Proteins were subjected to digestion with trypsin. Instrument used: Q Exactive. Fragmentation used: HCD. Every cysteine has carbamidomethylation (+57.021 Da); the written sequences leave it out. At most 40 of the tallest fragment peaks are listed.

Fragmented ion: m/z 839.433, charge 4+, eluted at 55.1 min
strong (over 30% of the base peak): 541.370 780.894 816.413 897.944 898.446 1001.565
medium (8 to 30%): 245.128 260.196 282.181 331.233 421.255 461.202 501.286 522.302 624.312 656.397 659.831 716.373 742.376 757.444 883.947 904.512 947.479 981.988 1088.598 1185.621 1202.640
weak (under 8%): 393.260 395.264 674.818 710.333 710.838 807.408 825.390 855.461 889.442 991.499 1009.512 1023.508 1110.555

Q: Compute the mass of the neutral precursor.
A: 3353.703 Da, obtained as 4 × (m/z − 1.00728).

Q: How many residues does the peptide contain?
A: The peptide is 32 residues long.

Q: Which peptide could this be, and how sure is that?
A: LVAHTGMDALTHAIEAYVSTANSPFTDPLAIK
Estimated confidence: near certain, 99%
Alternative assignments: none

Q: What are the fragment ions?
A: 245.128: int. PF | 260.196: y2 | 282.181: int. PLA | 331.233: y3 | 393.260: a4 | 395.264: int. PLAI | 421.255: b4 | 461.202: int. PFTD | 501.286: y9++ | 522.302: b5 | 541.370: y5 | 624.312: b12++ | 656.397: y6 | 659.831: b13++ | 716.373: b14++ | 757.444: y7 | 780.894: b15++ | 807.408: b16-H2O++ | 816.413: b16++ | 825.390: b8 | 897.944: b17++ | 898.446: b17++ M+1 | 904.512: y8 | 947.479: b18++ | 981.988: b19-H2O++ | 991.499: b10-H2O | 1001.565: y9 | 1009.512: b10 | 1088.598: y10 | 1110.555: b11 | 1185.621: y11-NH3 | 1202.640: y11

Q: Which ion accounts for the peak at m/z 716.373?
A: The peak at m/z 716.373 is assigned to b14++, which represents the first 14 residues (LVAHTGMDALTHAI), charge 2+.